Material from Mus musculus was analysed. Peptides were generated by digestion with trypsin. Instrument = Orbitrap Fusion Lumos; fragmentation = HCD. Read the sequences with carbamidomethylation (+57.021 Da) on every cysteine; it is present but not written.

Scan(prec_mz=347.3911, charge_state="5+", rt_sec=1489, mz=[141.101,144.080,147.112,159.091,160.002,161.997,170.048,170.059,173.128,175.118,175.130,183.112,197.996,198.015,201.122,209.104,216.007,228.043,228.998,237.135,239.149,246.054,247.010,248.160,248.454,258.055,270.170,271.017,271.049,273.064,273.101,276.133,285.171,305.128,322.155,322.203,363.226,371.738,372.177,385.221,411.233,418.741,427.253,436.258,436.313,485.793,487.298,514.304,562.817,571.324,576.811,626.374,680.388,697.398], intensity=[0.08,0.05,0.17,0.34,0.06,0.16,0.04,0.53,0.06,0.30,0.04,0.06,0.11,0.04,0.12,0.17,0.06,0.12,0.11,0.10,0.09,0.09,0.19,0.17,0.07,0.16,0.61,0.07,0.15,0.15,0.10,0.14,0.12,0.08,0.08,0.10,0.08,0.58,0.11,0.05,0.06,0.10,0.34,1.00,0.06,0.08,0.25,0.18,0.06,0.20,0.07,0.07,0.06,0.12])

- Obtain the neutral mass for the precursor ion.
  Taking the proton mass 1.00728 off the m/z and then multiplying by 5 gives 1731.919 Da.

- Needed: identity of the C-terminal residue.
  Residue: arginine (R).

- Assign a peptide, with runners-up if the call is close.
  1. WYK[GG]NGVEVRPSKR (confident, 99%)

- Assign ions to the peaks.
  159.091 W immonium, 175.118 y1, 248.160 y6+++, 322.155 a2, 322.203 y5++, 363.226 y6-NH3++, 371.738 y6++, 385.221 int. EVR, 427.253 y7-H2O++, 436.258 y7++, 485.793 y8++, 487.298 y4, 514.304 y9++, 562.817 y10-NH3++, 571.324 y10++, 626.374 y5-NH3

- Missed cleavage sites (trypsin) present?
  1: after K12.

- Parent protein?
  Myosin-binding protein C, fast-type (Mybpc2, Q5XKE0), residues 466 to 478.

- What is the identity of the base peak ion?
  m/z 436.258: y7++, the last 7 residues (EVRPSKR), charge 2+.

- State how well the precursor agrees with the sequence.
  That is an error of +1.3 ppm, since the calculated m/z is 347.3907.